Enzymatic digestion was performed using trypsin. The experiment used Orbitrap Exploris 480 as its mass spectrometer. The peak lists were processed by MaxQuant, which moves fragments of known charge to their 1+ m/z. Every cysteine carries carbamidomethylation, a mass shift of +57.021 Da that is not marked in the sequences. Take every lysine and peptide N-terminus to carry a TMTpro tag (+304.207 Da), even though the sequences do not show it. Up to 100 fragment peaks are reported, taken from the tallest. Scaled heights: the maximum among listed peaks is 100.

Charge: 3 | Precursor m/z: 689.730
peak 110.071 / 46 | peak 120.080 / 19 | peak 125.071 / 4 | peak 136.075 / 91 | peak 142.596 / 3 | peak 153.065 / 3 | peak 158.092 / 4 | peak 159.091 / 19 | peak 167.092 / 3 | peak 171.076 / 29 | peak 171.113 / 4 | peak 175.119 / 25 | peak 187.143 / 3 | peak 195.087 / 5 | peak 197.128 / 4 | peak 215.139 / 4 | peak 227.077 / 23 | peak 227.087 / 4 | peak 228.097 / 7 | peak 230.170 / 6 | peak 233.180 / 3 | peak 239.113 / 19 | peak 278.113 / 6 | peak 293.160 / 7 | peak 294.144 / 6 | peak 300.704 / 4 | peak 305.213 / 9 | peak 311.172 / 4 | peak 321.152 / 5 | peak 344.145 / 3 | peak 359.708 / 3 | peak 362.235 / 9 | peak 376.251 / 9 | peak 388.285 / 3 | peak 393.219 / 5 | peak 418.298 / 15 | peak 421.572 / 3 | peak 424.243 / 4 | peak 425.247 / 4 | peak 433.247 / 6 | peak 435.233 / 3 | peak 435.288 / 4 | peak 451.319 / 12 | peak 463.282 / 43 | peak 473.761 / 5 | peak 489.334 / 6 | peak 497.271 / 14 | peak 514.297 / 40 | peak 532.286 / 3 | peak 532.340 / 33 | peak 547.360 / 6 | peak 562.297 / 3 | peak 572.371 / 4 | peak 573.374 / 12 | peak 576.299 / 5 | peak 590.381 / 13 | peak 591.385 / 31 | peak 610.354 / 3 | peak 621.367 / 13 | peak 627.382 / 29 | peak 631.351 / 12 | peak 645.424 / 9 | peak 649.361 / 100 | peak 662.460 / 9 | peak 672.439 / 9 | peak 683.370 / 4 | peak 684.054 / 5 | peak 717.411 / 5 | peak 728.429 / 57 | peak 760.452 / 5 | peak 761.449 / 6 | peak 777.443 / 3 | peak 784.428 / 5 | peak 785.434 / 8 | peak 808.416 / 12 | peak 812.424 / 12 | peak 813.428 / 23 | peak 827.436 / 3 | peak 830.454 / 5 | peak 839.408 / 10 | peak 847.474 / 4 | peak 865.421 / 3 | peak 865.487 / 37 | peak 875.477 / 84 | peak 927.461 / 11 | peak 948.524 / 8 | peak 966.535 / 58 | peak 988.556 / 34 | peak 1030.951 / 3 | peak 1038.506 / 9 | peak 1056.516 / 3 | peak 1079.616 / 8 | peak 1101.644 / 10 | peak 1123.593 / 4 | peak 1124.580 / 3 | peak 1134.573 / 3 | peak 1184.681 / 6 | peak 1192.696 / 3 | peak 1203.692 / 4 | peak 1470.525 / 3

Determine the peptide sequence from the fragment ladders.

Precursor (3+) at m/z 689.730: neutral mass 2066.168 Da.

y ions read from the C-terminal end; the starting point is water plus a proton (19.018):
y1 175.119: +156.101 = R
y? 514.297: +339.178 = a stretch that the mass alone does not identify
y? 627.382: +113.085 = L/I
y? 728.429: +101.047 = T
y? 865.487: +137.058 = H
y? 966.535: +101.048 = T
y? 1079.616: +113.081 = L/I
y? 1192.696: +113.080 = L/I
Taking the last y ion from MH+ leaves 874.48 = a stretch that the mass alone does not identify

b ladder as read from the N-terminus, with a proton (1.007) as the base:
b1 418.298: +417.291 = L/I with the terminal +304.21
b2 532.340: +114.042 = N
b3 645.424: +113.084 = L/I
b4 760.452: +115.028 = D
b5 875.477: +115.025 = D
b6 988.556: +113.079 = L/I
b7 1101.644: +113.088 = L/I

Combined: LNLDDLLTHTL(339.178 Da)R. These steps give only the mass of each gap. I and L are not distinguished.

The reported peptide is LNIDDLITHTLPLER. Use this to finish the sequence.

339.178 = PLE (calculated 339.179)
Total: 2066.170 Da calculated, 2066.168 Da from the precursor.

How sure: 99%
Explained peaks: 875.477 = b5 | 966.535 = y8 | 728.429 = y6 | 110.071 = immonium H | 514.297 = y4 | 865.487 = y7 | 988.556 = b6 | 532.340 = b2 | 627.382 = y5 | 175.119 = y1 | 239.113 = TH internal | 418.298 = b1 | 497.271 = y4-17 | 1101.644 = b7 | 305.213 = intact tag | 645.424 = b3 | 1079.616 = y9 | 948.524 = y8-18 | 433.247 = y7^2+ | 1184.681 = b8-18 | 684.054 = precursor-17^3+ | 760.452 = b4 | 197.128 = IT-18 internal | 847.474 = y7-18 | 158.092 = y1-17 | 424.243 = y7-18^2+ | 215.139 = IT internal | 187.143 = IT-28 internal | 344.145 = IDD internal | 610.354 = y5-17 | 1192.696 = y10 | 777.443 = b11^2+